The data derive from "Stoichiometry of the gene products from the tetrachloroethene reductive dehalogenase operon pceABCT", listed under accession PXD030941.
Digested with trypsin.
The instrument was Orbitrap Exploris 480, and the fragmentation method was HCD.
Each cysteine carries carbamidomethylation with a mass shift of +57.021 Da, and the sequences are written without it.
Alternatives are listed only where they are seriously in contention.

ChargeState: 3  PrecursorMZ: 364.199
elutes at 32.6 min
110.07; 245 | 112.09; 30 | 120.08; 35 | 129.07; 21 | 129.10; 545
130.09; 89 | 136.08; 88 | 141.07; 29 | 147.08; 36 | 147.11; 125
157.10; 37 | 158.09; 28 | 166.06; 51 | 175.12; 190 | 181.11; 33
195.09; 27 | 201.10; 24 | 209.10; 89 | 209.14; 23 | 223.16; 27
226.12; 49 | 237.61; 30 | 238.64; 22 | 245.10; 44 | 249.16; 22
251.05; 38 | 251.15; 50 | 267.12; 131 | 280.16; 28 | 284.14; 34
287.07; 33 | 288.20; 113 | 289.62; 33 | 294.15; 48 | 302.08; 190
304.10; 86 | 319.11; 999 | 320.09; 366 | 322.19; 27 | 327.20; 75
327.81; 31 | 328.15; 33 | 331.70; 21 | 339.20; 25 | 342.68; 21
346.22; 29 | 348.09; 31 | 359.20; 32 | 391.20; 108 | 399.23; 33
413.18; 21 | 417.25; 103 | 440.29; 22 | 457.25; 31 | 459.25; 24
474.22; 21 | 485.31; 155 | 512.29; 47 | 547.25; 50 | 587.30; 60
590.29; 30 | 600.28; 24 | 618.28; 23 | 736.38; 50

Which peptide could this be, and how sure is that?
IHAHQLPM[Oxidation]K
Confidence: very strong, 99%

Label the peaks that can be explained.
[(110.07, "imm H"), (129.10, "y1-H2O"), (130.09, "y1-NH3"), (147.11, "y1"), (223.16, "a2"), (251.15, "b2"), (294.15, "b5^2+"), (322.19, "b3"), (327.20, "y3-CH4SO"), (391.20, "y3"), (440.29, "y4-CH4SO"), (459.25, "b4"), (587.30, "b5")]

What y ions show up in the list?
y1 and y3.

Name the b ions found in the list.
b2, b3, b4 and b5.

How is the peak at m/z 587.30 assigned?
m/z 587.30 corresponds to b5, i.e. the first 5 residues (IHAHQ), charge 1+.